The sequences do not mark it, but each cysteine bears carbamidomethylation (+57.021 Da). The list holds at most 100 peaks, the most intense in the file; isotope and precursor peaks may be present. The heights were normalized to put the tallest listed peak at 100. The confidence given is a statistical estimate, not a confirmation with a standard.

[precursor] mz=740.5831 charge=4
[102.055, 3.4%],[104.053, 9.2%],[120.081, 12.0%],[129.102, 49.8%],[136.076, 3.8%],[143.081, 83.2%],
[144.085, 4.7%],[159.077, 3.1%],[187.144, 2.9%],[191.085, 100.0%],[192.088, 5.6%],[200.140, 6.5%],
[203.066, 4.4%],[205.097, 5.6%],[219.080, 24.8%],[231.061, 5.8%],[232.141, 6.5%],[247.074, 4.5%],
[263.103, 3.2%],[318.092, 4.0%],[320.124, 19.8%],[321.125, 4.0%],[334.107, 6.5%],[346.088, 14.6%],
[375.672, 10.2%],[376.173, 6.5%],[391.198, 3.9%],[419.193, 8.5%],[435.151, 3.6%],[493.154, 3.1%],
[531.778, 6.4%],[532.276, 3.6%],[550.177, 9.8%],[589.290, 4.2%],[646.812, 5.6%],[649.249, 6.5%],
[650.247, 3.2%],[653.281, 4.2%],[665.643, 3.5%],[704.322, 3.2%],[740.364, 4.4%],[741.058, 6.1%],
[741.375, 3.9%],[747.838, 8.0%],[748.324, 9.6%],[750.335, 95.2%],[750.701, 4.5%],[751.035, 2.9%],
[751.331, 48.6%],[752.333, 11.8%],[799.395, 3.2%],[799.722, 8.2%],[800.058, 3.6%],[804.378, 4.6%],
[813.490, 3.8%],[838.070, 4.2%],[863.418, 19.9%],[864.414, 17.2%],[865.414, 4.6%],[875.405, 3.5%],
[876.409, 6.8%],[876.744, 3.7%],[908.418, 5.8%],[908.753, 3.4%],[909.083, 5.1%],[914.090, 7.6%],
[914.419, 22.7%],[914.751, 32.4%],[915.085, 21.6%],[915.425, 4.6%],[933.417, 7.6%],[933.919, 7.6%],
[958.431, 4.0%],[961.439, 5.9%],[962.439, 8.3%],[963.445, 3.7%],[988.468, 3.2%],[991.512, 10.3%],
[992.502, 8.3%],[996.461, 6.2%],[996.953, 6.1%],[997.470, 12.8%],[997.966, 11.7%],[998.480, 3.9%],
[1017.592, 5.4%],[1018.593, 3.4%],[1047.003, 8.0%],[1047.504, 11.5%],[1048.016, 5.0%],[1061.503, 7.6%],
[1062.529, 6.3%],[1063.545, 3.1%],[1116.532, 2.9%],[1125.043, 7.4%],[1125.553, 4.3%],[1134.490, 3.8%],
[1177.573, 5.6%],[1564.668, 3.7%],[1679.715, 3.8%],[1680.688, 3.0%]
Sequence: SMDDDFGVVKEEISDDN[Deamidated]AKLPCFNGR (0.98)
Modifications: deamidation on N17
Chemical formula: C124H191N33O47S2
Calculated mass: 2958.3012 Da
Explained intensity: 61%
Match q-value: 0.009
Protein: Segment polarity protein dishevelled homolog DVL-3 (DVL3, Q92997)
Peaks accounted for:
102.055 → imm E
104.053 → imm M
120.081 → imm F
191.085 → a2
192.088 → a2 13C
200.140 → int(AK)
203.066 → int(SD)
205.097 → int(FG)
219.080 → b2
231.061 → int(DD)
232.141 → y2
247.074 → int(MD)
263.103 → int(DF)
318.092 → int(SDD)
320.124 → int(DFG)
321.125 → int(DFG) 13C
334.107 → b3
346.088 → int(DDD)
375.672 → y6++
376.173 → y6++ 13C
419.193 → int(DFGV)
435.151 → int(DDFG)
493.154 → int(DDDF)
531.778 → y9++
532.276 → y9++ 13C
589.290 → y10++
646.812 → y11++
653.281 → y5
704.322 → y12++
747.838 → y13++
750.335 → y6
799.395 → y21+++
799.722 → y21+++ 13C
800.058 → y21+++ 13C2
804.378 → y14++
863.418 → y7
864.414 → y7 13C
865.414 → y7 13C2
914.419 → y24+++
914.751 → y24+++ 13C
915.085 → y24+++ 13C2
915.425 → y24+++ 13C3
933.417 → y16++
933.919 → y16++ 13C
988.468 → y17-H2O++
991.512 → y8
997.470 → y17++
997.966 → y17++ 13C
1047.003 → y18++
1047.504 → y18++ 13C
1116.532 → y20-NH3++
1125.043 → y20++
1125.553 → y20++ 13C
1177.573 → y10

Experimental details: Sample organism: Homo sapiens. Experimental condition: strain: HEK293T; material: cells, anti-FLAG immunoprecipitate (DVL3 gel band); genotype: FLAG-DVL3 overexpression; treatment: CK1ε co-expression; extract: unenriched digest. Protease: trypsin. The instrument in this experiment was LTQ Orbitrap Elite; ions were fragmented by HCD.